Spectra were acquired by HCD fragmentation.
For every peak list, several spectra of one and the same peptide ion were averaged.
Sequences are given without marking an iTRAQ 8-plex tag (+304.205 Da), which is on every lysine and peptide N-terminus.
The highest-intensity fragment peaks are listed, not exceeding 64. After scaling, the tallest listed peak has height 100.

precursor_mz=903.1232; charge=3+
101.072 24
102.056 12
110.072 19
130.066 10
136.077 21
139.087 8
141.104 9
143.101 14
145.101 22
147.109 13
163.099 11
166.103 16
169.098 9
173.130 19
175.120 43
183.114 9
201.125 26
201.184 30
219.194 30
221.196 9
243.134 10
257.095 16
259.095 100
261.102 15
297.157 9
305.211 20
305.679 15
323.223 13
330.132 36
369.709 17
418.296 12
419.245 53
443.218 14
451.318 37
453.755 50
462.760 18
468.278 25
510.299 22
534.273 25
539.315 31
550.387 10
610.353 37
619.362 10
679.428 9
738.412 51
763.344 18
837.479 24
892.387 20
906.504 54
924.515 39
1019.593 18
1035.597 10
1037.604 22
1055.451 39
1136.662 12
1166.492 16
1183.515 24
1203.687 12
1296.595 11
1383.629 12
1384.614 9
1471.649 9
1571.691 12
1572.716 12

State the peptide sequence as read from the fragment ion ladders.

The neutral mass of the precursor (m/z 903.1232, 3+) is 2706.348 Da.

y ladder as read from the C-terminus, with water plus a proton (19.018) as the base:
y1 175.120: +156.102 = R
y3 419.245: +244.125 = a gap that may be F + P, or L/I + M (this step gives no order)
y4 534.273: +115.028 = D
y6 763.344: +229.071 = a gap that may be D + N (this step gives no order)
y7 892.387: +129.043 = E
y8 1055.451: +163.064 = Y
y9 1183.515: +128.064 = Q
y10 1296.595: +113.080 = L/I
y11 1383.629: +87.034 = S
Last y -> MH+ (whole peptide): 1323.73 = residues not identified by this step

b ladder, starting at 1.007 for a proton, read from the N-terminus:
b1 468.278: +467.271 = Y with the terminal +304.21
b2 539.315: +71.037 = A
b3 610.353: +71.038 = A
b4 738.412: +128.059 = Q
b5 837.479: +99.067 = V
b6 924.515: +87.036 = S
b7 1037.604: +113.089 = L/I
b8 1136.662: +99.058 = V

The complement of y 1383.629 lies 188.07 from b 1136.662: a gap that may be G + M, or S + T (this step gives no order)

Putting the steps together: YAAQVSLV[gap 188.07]SLQYE[gap 229.071]D[gap 244.125]R. This is not a full sequence. L stands for leucine or isoleucine, which have the same mass.

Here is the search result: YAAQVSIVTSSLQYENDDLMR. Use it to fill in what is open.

Gap 188.07 -> TS (188.080)
Gap 229.071 -> ND (229.070)
Gap 244.125 -> LM (244.125)
The peptide's calculated mass is 2706.348 Da.

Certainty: very high
Annotation: y1 (175.120); y3 (419.245); y4 (534.273); y6 (763.344); y7 (892.387); y8 (1055.451); y9 (1183.515); y10 (1296.595); y11 (1383.629); b1 (468.278); b2 (539.315); b3 (610.353); b4 (738.412); b5 (837.479); b6 (924.515); b7 (1037.604); b8 (1136.662); y9-NH3 (1166.492); b6-H2O (906.504); b7-H2O (1019.593); SI-CO internal (173.130); SI-H2O internal (183.114); SI internal (201.125); imm. Q (101.072); imm. E (102.056); imm. Y (136.077); cleaved tag (305.211); y11 13C (1384.614)